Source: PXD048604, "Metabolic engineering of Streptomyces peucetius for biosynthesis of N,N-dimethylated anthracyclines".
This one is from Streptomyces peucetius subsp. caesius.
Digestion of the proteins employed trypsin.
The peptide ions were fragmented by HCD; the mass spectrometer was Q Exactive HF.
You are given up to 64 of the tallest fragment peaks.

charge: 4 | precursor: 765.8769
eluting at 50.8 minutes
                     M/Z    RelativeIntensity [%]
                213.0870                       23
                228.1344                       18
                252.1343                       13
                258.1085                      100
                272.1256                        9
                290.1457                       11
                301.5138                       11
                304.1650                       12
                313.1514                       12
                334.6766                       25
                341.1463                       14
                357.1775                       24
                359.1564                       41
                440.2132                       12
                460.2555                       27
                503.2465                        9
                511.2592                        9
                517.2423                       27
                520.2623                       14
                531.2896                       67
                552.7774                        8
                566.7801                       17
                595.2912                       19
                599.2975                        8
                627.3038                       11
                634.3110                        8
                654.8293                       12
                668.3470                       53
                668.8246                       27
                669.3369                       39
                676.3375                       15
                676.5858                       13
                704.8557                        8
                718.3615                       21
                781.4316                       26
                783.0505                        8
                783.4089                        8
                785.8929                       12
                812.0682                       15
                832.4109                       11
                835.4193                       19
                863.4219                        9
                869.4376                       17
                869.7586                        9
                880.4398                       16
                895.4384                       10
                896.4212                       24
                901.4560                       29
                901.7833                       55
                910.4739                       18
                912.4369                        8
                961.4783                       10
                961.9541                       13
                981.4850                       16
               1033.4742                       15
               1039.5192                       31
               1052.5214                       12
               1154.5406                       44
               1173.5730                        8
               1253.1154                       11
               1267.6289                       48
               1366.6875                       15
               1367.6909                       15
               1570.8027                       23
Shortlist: {"DAATPTASGGRPGDHVGFVLDEELHAAVDR": 0.99}
Formula: C130H202N40O46; Calculated monoisotopic mass: 3059.4697 Da; Precursor error: +2.9 ppm; Cleavages seen: 16 of 29; Termini: one end was not made by the enzyme; Residues the ladder does not order: D1-A3, P5-S8, G9-G13, D14-H15, G17-F18, A27-V28, D29-R30
What each peak is:
b(3): 258.1085
y(2): 290.1457
y(8)+++: 304.1650
y(6)++: 334.6766
b(4)-H2O: 341.1463
int(PTAS): 357.1775
b(4): 359.1564
y(4): 460.2555
y(9)-H2O++: 511.2592
y(9)++: 520.2623
y(5): 531.2896
y(11)++: 634.3110
y(6): 668.3470
y(7): 781.4316
y(14)++: 785.8929
y(15)++: 835.4193
y(16)-NH3++: 895.4384
y(26)+++: 901.4560
y(26)+++ iso1: 901.7833
y(8): 910.4739
y(17)++: 961.4783
y(18)-NH3++: 981.4850
y(9): 1039.5192
y(10): 1154.5406
y(22)++: 1173.5730
y(11): 1267.6289
y(12): 1366.6875
y(12) iso1: 1367.6909
y(14): 1570.8027